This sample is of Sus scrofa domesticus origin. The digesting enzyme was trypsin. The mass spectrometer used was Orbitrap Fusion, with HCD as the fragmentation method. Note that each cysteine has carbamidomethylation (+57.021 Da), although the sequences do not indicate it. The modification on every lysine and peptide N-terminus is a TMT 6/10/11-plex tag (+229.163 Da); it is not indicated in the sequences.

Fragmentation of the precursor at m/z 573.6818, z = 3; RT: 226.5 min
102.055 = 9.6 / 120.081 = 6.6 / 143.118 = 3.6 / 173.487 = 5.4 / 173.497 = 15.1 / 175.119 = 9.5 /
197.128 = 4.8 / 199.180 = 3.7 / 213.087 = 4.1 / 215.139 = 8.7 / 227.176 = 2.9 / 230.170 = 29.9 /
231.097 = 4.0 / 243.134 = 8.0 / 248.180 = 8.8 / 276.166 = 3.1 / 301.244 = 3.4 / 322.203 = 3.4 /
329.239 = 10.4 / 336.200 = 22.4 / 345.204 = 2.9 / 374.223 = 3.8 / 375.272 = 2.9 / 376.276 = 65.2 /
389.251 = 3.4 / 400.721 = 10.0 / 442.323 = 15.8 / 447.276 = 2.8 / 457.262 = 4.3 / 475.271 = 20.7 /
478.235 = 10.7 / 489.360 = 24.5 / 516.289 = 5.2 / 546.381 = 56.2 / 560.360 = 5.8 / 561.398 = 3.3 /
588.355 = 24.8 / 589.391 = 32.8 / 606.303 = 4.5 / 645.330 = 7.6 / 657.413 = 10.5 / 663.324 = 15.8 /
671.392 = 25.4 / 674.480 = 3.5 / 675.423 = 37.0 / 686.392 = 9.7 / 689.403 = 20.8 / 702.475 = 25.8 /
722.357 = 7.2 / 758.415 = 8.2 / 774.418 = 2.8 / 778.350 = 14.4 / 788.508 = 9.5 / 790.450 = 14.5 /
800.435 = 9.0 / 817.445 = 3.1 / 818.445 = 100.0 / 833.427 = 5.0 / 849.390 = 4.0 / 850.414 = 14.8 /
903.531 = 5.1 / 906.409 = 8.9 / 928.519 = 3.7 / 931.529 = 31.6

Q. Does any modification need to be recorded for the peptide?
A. No reportable modification.

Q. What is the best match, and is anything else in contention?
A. GSTLTELLEGLK (prob. 0.99)

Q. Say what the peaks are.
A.
* 102.055 = imm E
* 197.128 = int TL-18
* 199.180 = int LL-28
* 213.087 = int TE-18
* 215.139 = int TL
* 227.176 = int LL
* 230.170 = whole tag
* 231.097 = int TE
* 243.134 = int EL
* 374.223 = b2
* 376.276 = y1
* 447.276 = a3
* 457.262 = b3-18
* 475.271 = b3
* 489.360 = y2
* 546.381 = y3
* 560.360 = a4
* 588.355 = b4
* 657.413 = y4-18
* 671.392 = b5-18
* 675.423 = y4
* 689.403 = b5
* 788.508 = y5
* 790.450 = a6
* 800.435 = b6-18
* 818.445 = b6
* 903.531 = a7
* 931.529 = b7

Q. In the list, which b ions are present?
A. b2, b3, b4, b5, b6 and b7.